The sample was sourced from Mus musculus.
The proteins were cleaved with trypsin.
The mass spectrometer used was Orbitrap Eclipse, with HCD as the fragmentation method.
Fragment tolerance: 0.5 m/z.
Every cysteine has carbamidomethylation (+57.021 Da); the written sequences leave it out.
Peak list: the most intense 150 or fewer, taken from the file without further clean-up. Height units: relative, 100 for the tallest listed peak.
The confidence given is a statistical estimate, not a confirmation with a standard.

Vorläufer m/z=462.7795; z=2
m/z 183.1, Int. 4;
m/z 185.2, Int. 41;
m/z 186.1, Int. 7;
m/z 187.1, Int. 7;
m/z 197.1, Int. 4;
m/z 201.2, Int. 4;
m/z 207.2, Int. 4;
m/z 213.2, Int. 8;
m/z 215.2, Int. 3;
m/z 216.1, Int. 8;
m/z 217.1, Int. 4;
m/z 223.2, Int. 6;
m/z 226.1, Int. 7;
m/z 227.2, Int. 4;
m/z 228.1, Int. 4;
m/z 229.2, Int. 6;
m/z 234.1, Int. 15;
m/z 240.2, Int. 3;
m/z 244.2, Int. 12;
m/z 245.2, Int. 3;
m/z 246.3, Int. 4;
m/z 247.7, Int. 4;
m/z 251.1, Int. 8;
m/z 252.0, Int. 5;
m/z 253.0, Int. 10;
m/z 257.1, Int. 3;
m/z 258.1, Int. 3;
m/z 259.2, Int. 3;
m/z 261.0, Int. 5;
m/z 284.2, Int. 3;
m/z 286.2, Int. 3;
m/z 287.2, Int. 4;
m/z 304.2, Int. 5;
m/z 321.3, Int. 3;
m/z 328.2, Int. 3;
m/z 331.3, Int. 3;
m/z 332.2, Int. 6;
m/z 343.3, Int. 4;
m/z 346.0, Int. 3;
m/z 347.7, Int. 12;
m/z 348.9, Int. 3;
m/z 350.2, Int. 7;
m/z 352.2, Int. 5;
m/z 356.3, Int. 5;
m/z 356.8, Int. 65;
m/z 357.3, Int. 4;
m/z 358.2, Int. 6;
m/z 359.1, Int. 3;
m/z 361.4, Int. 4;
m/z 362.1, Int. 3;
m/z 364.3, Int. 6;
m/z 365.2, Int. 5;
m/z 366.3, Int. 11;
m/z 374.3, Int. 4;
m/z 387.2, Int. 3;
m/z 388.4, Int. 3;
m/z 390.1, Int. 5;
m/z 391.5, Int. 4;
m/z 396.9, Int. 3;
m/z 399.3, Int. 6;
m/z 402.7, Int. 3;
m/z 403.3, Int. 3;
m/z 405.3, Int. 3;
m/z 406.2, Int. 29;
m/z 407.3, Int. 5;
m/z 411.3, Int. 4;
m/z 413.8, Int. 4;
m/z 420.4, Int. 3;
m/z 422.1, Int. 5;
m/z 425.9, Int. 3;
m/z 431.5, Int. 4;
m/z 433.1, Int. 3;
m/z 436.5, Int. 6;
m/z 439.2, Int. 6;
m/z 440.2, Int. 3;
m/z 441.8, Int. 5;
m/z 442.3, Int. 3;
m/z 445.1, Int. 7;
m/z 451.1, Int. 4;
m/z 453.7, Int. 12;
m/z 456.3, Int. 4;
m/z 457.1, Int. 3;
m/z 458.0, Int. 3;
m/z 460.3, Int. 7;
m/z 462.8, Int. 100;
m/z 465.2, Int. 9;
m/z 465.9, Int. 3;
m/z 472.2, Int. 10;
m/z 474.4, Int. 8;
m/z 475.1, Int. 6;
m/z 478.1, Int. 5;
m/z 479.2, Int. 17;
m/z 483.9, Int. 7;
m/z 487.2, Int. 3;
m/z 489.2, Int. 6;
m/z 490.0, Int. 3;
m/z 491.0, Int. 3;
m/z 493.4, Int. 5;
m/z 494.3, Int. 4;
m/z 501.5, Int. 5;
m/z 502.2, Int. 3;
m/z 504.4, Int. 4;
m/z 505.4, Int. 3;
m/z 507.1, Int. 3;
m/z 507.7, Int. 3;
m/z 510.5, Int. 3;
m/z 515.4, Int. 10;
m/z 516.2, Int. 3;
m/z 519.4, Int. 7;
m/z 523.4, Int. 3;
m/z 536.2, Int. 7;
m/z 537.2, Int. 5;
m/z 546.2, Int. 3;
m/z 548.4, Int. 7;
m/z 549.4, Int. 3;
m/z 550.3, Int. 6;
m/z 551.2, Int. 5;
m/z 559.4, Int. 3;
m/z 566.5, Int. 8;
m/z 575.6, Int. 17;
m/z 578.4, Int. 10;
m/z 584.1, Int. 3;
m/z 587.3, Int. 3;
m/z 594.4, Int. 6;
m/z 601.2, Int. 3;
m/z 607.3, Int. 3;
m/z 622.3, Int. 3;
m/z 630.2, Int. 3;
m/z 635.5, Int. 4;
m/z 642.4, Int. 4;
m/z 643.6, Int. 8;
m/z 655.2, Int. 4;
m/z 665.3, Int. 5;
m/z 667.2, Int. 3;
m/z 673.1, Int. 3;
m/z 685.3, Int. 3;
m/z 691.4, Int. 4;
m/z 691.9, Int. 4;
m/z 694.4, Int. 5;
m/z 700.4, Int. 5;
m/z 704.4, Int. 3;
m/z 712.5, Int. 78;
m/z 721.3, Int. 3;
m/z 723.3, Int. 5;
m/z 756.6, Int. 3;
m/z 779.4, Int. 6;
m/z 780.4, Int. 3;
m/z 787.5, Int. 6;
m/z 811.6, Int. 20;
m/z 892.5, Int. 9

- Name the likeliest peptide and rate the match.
  * IVHDLISK, probability 99%

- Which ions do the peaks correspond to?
  234.1  y2
460.3  y4
575.6  y5
712.5  y6
356.8  y6++
811.6  y7
406.2  y7++
213.2  b2
350.2  b3
465.2  b4
578.4  b5
216.1  y2-H2O
185.2  a2
453.7  prec-H2O++

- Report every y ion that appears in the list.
  y2, y4, y5, y6 and y7.